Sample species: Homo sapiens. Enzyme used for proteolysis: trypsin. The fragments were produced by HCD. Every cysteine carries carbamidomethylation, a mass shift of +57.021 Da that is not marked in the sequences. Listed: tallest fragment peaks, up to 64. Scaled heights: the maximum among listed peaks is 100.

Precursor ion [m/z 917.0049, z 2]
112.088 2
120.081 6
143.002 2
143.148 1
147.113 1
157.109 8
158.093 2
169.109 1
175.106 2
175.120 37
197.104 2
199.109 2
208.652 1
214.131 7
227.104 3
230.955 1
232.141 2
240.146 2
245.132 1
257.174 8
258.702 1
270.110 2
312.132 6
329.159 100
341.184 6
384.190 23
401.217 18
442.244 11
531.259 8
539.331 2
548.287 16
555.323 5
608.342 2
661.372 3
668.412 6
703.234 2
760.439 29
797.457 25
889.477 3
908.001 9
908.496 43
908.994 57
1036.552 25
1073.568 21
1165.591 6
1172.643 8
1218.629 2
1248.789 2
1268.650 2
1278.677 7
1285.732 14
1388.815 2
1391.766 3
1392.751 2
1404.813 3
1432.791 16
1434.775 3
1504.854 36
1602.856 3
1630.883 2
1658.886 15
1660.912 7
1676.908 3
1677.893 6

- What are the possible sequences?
  RGDLIIEFEVIFPER, 0.99

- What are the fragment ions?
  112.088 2 Imm-R-NH3
120.081 6 Imm-F
143.002 2 none
143.148 1 none
147.113 1 none
157.109 8 y1-H2O
158.093 2 y1-NH3
169.109 1 none
175.106 2 none
175.120 37 y1
197.104 2 b2-NH3
199.109 2 PE-CO internal
208.652 1 none
214.131 7 b2
227.104 3 PE internal
230.955 1 none
232.141 2 none
240.146 2 none
245.132 1 FP internal
257.174 8 none
258.702 1 none
270.110 2 none
312.132 6 b3-NH3
329.159 100 b3
341.184 6 none
384.190 23 y3-NH3
401.217 18 y3
442.244 11 b4
531.259 8 y4-NH3
539.331 2 none
548.287 16 y4
555.323 5 b5
608.342 2 none
661.372 3 y5
668.412 6 b6
703.234 2 none
760.439 29 y6
797.457 25 b7
889.477 3 y7
908.001 9 precursor-H2O++
908.496 43 precursor-NH3++
908.994 57 precursor-NH3++ M+1
1036.552 25 y8
1073.568 21 b9
1165.591 6 y9
1172.643 8 b10
1218.629 2 none
1248.789 2 none
1268.650 2 none
1278.677 7 y10
1285.732 14 b11
1388.815 2 none
1391.766 3 y11
1392.751 2 none
1404.813 3 none
1432.791 16 b12
1434.775 3 none
1504.854 36 y12
1602.856 3 y13-NH3
1630.883 2 a14
1658.886 15 b14
1660.912 7 none
1676.908 3 y14
1677.893 6 none